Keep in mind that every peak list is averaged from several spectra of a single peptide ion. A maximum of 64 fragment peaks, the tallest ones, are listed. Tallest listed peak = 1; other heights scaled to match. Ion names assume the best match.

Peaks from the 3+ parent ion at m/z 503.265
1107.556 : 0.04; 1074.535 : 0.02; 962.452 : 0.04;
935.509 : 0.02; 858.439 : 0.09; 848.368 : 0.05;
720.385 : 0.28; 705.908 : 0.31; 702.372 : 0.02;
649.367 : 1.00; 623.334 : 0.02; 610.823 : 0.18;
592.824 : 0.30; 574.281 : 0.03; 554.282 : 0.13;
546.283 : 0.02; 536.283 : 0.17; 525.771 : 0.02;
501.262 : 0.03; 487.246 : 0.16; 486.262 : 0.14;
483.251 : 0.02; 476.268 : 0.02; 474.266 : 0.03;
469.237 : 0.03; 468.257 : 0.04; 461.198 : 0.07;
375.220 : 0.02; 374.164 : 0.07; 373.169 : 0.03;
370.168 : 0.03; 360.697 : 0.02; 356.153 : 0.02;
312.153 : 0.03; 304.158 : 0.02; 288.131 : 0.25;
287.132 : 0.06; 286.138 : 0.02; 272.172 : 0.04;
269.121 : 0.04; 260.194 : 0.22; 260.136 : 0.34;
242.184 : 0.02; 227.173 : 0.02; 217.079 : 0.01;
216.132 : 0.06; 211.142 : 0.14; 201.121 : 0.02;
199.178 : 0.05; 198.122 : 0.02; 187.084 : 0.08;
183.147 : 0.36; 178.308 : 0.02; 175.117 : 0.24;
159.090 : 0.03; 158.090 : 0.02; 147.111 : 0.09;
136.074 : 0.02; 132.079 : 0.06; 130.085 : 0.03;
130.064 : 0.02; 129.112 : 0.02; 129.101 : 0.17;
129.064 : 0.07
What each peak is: 129.101 y1-H2O | 130.085 y1-NH3 | 147.111 y1 | 159.090 immonium W | 242.184 y2-H2O | 260.136 a2 | 260.194 y2 | 286.138 IGD internal | 288.131 b2 | 360.697 y6++ | 373.169 IGDS internal | 375.220 y3 | 461.198 PFTD internal | 468.257 y8++ | 474.266 KPFT internal | 476.268 y4 | 525.771 y9++ | 554.282 y10++ | 574.281 PFTDI internal | 610.823 y11++ | 623.334 y5 | 702.372 y6-H2O | 720.385 y6 | 935.509 y8 | 1107.556 y10
Interpretation: TWIGDSKPFTDIK
Reliability: 99%
Lower-ranked matches: none in contention
Modified residues: none; Formula: C70H106N16O21; Theoretical neutral mass: 1506.7718 Da; Explained intensity: 35%; Bond coverage: 10 of 12; From protein: Protein TraE (traE, P08322); Position in protein: 150-162

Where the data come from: Source organism: Escherichia coli. How were the ions fragmented? By HCD.